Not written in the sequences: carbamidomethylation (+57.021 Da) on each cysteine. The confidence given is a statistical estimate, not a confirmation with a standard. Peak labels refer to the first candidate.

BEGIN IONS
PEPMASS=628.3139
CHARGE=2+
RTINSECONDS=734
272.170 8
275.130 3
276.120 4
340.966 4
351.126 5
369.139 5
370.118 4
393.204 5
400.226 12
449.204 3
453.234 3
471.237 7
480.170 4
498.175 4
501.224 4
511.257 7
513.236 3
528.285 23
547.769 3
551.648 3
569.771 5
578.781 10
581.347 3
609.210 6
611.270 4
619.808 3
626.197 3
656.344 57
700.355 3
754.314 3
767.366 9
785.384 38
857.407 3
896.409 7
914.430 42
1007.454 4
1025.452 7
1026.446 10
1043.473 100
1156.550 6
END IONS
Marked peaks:
  272.17 y2
  393.20 y6(2+)
  400.23 y3
  449.20 y7-NH3(2+)
  453.23 b4-H2O
  471.24 b4
  511.26 y4-NH3
  513.24 y8-H2O(2+)
  528.29 y4
  569.77 y9-H2O(2+)
  578.78 y9(2+)
  619.81 precursor-NH3(2+)
  656.34 y5
  767.37 y6-H2O
  785.38 y6
  896.41 y7-H2O
  914.43 y7
  1025.45 y8-H2O
  1026.45 y8-NH3
  1043.47 y8
  1156.55 y9
Candidate sequences: {"VLEEEQQQPR": "99%"}
Modifications: none; Calculated monoisotopic mass: 1254.6204 Da; From protein: F-box/WD repeat-containing protein 7 (FBXW7, F1MNN4); Taxon: Bos taurus; Order taken from the database: P9-R10

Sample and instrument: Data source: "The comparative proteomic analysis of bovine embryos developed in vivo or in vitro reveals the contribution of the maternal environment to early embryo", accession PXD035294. Sample species: Bos taurus. Recorded for this sample: material: pool of 4 embryos; time: 8-12 cell stage. Protease used: trypsin. The experiment used timsTOF as its mass spectrometer.